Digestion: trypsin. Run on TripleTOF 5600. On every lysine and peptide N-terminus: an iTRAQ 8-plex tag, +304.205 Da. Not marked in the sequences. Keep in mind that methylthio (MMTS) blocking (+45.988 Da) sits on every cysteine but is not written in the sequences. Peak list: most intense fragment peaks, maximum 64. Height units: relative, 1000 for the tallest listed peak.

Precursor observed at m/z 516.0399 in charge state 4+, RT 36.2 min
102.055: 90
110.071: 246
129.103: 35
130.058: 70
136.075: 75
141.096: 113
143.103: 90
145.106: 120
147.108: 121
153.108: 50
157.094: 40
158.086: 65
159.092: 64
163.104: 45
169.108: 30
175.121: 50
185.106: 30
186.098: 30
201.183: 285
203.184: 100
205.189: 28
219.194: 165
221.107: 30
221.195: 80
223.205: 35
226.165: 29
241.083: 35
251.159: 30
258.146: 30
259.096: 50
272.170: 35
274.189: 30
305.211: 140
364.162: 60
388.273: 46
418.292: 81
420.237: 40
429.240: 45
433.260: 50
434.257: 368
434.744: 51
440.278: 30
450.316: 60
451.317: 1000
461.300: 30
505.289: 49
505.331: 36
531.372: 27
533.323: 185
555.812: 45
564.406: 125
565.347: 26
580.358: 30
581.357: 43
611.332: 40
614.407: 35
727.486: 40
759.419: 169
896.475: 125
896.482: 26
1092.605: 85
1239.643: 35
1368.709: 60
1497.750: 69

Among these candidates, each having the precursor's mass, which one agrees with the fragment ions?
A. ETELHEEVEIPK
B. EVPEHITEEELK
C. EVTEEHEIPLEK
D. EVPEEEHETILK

Pick B, EVPEHITEEELK.

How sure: confident, 99%
Annotation: 451.317 is y1; 434.257 is b1; 110.071 is imm. H; 533.323 is b2; 759.419 is b4; 564.406 is y2; 896.475 is b5; 102.055 is imm. E; 1092.605 is b7-H2O; 1497.750 is b10; 364.162 is internal PEH; 1368.709 is b9; 259.096 is internal EE; 505.289 is b6 2+; 555.812 is b7 2+; 611.332 is b8-H2O 2+; 505.331 is a2; 241.083 is internal EE-H2O; 1239.643 is b8; 274.189 is y2-NH3 2+; 226.165 is y1 2+